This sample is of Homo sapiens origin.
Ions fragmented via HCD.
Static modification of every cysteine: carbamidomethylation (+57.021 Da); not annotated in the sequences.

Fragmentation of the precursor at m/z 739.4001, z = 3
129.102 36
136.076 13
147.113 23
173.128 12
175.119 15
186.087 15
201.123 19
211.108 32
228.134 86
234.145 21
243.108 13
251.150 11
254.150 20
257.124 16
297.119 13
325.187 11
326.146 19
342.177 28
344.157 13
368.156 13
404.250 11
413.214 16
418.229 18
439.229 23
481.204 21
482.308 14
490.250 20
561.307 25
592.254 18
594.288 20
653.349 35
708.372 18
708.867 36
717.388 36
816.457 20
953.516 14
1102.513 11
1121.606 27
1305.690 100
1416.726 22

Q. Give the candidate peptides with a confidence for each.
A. VQNAASIVQPSPAHVGQQGLSK
Probability: 99%

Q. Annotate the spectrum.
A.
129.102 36 y1-H2O
136.076 13 ?
147.113 23 y1
173.128 12 internal SI-CO
175.119 15 ?
186.087 15 internal NA
201.123 19 internal SI
211.108 32 b2-NH3
228.134 86 b2
234.145 21 y2
243.108 13 internal QN
251.150 11 ?
254.150 20 ?
257.124 16 internal QQ
297.119 13 ?
325.187 11 internal VQP
326.146 19 ?
342.177 28 b3
344.157 13 internal NAAS
368.156 13 ?
404.250 11 y4
413.214 16 b4
418.229 18 ?
439.229 23 ?
481.204 21 ?
482.308 14 ?
490.250 20 ?
561.307 25 y11++
592.254 18 ?
594.288 20 ?
653.349 35 y13++
708.372 18 y14-H2O++
708.867 36 y14-NH3++
717.388 36 y7
816.457 20 y8
953.516 14 y9
1102.513 11 ?
1121.606 27 y11
1305.690 100 y13
1416.726 22 y14-NH3

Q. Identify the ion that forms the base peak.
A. m/z 1305.690 represents y13, namely the last 13 residues (PSPAHVGQQGLSK), charge 1+.

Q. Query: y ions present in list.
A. y1, y2, y4, y7, y8, y9, y11 and y13.

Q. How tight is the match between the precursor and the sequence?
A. The calculated value is m/z 739.3976, and the resulting error is +3.4 ppm.

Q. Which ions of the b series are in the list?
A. b2, b3 and b4.